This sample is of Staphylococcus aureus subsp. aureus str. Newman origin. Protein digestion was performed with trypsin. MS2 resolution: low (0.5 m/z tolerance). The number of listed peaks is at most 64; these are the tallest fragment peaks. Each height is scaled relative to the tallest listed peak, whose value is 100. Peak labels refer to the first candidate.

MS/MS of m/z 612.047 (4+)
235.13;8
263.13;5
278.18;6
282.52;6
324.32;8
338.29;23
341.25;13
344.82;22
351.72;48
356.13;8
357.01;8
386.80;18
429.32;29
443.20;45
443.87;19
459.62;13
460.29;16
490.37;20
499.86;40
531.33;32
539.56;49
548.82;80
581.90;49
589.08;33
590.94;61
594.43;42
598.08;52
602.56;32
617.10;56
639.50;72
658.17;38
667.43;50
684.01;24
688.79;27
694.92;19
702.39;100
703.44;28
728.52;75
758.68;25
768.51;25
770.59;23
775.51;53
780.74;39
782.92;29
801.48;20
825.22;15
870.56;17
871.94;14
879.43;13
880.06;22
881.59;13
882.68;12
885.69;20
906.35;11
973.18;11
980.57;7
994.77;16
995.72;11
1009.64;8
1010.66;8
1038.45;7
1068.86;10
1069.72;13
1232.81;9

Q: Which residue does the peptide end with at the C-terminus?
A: Arginine (R)

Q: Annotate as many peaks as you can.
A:
* 460.29 = y4+
* 344.82 = y6++ +PM
* 825.22 = y7+ +H
* 531.33 = y9++ +HV
* 589.08 = y10++ +D
* 639.50 = y11++ +T
* 770.59 = y13++ +YV
* 973.18 = y16++ +FEE
* 694.92 = y17+++ +H
* 728.52 = y18+++ +T
* 782.92 = y19+++ +Y
* 263.13 = b2+ +VY
* 906.35 = b7+
* 879.43 = b14++
* 341.25 = y3-H2O+
* 684.01 = b11-H2O++
* 870.56 = b14-H2O++
* 235.13 = a2+
* 688.79 = y12++ or y17-H2O+++

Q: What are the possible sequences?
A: VYTHFEEYVTDHVHPMTALR, 0.99

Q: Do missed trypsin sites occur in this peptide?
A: Zero.

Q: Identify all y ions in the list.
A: y4, y6, y7, y9, y10, y11, y13, y16, y17, y18 and y19.

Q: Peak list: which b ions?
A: b2, b7 and b14.